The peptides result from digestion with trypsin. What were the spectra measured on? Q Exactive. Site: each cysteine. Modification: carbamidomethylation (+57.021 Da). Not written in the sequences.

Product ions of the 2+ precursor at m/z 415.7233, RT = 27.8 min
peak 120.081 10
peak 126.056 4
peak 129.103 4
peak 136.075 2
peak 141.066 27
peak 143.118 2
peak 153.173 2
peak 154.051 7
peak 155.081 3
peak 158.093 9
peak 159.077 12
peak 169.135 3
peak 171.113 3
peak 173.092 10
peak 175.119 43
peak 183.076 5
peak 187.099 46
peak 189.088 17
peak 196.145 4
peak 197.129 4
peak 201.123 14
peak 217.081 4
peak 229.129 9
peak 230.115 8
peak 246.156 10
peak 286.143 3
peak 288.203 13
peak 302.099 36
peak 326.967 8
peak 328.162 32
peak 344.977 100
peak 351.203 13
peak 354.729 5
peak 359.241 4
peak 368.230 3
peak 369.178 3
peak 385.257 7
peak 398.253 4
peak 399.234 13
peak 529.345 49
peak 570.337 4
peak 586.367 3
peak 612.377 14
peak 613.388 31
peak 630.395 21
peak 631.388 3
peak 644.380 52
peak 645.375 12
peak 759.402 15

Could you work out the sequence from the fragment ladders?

For the precursor at m/z 415.7233 in charge state 2+, the neutral mass is 829.432 Da.

The y series goes from the C-terminus, and its starting value is water plus a proton (19.018):
y1 175.119: +156.101 = R
y2 246.156: +71.037 = A
y3 359.241: +113.085 = L/I
y5 529.345: +170.104 = possibly A + V, or G + L/I (order not shown)
y6 644.380: +115.035 = D
y7 759.402: +115.022 = D
Subtract the last y ion from the whole peptide (MH+): 71.04 = A

Combined: ADD{170.104}LAR. These steps give only the mass of each gap. Mass does not tell L from I, so L stands for either.

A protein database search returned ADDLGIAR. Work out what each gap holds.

The gap of 170.104 is LG, calculated 170.106.
Total: 829.429 Da calculated, 829.432 Da from the precursor.

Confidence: 99%
Interpreted peaks:
158.093: y1-NH3
159.077: a2
175.119: y1
229.129: y2-NH3
246.156: y2
286.143: int(DLG)
302.099: b3
359.241: y3
398.253: y4-H2O
399.234: y4-NH3
529.345: y5
644.380: y6
759.402: y7